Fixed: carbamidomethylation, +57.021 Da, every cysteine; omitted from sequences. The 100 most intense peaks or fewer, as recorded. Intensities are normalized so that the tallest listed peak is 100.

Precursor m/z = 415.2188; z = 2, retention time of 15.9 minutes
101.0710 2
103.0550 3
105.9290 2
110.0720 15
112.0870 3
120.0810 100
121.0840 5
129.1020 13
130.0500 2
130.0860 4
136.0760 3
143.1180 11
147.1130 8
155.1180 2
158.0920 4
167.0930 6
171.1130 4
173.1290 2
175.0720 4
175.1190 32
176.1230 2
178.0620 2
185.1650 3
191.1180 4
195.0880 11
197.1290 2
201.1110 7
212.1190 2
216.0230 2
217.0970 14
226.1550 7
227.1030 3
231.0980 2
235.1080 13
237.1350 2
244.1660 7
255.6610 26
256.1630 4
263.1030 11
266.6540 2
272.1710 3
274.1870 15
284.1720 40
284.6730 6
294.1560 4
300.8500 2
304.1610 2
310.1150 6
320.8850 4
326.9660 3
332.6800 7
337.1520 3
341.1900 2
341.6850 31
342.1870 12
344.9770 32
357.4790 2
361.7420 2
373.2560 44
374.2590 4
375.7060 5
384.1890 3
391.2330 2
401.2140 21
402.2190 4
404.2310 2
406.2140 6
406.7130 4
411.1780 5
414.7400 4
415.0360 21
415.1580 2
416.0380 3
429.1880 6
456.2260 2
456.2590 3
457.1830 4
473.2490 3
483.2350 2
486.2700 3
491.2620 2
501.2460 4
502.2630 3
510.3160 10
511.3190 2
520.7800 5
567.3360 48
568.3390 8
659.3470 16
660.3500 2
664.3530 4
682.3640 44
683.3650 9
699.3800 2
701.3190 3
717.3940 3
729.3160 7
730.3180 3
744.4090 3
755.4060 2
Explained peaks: 175.1190 = y1 +R | 274.1870 = y2 +V | 373.2560 = y3 +V | 510.3160 = y4 +H | 255.6610 = y4^2+ | 567.3360 = y5 +G | 284.1720 = y5^2+ | 682.3640 = y6 +D | 341.6850 = y6^2+ | 263.1030 = b2 +FD | 457.1830 = b4 +GH | 158.0920 = y1-NH3 | 664.3530 = y6-H2O | 332.6800 = y6-H2O^2+ | 235.1080 = a2 | 429.1880 = a4 | 406.2140 = precursor-H2O^2+ | 167.0930 = internal-GH-CO | 195.0880 = internal-GH | 237.1350 = internal-HV | 294.1560 = internal-GHV | 310.1150 = internal-DGH | 110.0720 = imm(H) | 112.0870 = imm(R-NH3) | 120.0810 = imm(F) | 121.0840 = imm(F) M+1 | 176.1230 = y1 M+1 | 256.1630 = y4^2+ M+1 | 284.6730 = y5^2+ M+1 | 342.1870 = y6^2+ M+1 | 374.2590 = y3 M+1 | 406.7130 = precursor-H2O^2+ M+1 | 511.3190 = y4 M+1 | 568.3390 = y5 M+1 | 683.3650 = y6 M+1
Top candidate: FDGHVVR, firm, 99%
Theoretical neutral mass: 828.4242 Da
Cleavages seen: 6 of 6
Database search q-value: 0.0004
Source protein: Zinc chaperone Rv0106 (Rv0106, P9WPI5)
Residues: 34-40
Protein's organism: Mycobacterium tuberculosis
Measured neutral mass: 828.423 Da

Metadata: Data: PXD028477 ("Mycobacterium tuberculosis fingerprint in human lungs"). The study's record names Homo sapiens and Mycobacterium tuberculosis H37Rv. Recorded for this sample: material: exhaled breath condensate; extract: total protein, trypsin digest. The peptides result from digestion with trypsin. Spectra from Q Exactive HF-X.